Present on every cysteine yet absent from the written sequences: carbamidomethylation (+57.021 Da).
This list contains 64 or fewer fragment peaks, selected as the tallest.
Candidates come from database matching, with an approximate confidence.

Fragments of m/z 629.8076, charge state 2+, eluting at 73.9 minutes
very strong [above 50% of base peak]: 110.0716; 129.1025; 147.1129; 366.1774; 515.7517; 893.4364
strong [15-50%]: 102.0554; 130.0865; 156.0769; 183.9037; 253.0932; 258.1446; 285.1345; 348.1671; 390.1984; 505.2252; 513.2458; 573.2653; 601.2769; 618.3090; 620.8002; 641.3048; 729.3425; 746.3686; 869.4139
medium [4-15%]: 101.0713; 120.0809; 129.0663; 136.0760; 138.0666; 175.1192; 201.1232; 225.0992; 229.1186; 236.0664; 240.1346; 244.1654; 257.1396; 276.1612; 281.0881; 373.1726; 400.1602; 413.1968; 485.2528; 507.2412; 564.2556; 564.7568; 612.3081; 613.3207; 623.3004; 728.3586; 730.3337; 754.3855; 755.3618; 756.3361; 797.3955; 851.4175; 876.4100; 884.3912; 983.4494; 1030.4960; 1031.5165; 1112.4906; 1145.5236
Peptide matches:
1) IDHFQLDNEK, 99%
Modifications: none
Calculated mass: 1257.5990 Da
Precursor error: +1.3 ppm
Matched intensity: 85%
Backbone bonds with an ion: 9 of 9
From protein: Coiled-coil domain-containing protein 80 (CCDC80, Q76M96)
Protein's organism: Homo sapiens
Observed mass: 1257.601 Da
Residues the ladder does not order: none
Interpreted peaks:
147.1129	y1
390.1984	y3
505.2252	y4
618.3090	y5
746.3686	y6
893.4364	y7
1030.4960	y8
515.7517	y8^2
1145.5236	y9
573.2653	y9^2
229.1186	b2
366.1774	b3
513.2458	b4
641.3048	b5
754.3855	b6
869.4139	b7
983.4494	b8
129.1025	y1-18
130.0865	y1-17
258.1446	y2-18
373.1726	y3-17
601.2769	y5-17
728.3586	y6-18
729.3425	y6-17
876.4100	y7-17
507.2412	y8-17^2
564.2556	y9-18^2
564.7568	y9-17^2
348.1671	b3-18
623.3004	b5-18
201.1232	a2
485.2528	a4
620.8002	p-18^2
225.0992	DH-28 internal
253.0932	DH internal
257.1396	HF-28 internal
285.1345	HF internal
400.1602	DHF internal
413.1968	HFQ internal
101.0713	imm. Q
102.0554	imm. E
110.0716	imm. H
120.0809	imm. F

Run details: The sample was sourced from Homo sapiens. Digestion of the proteins employed trypsin. The fragments were produced by HCD.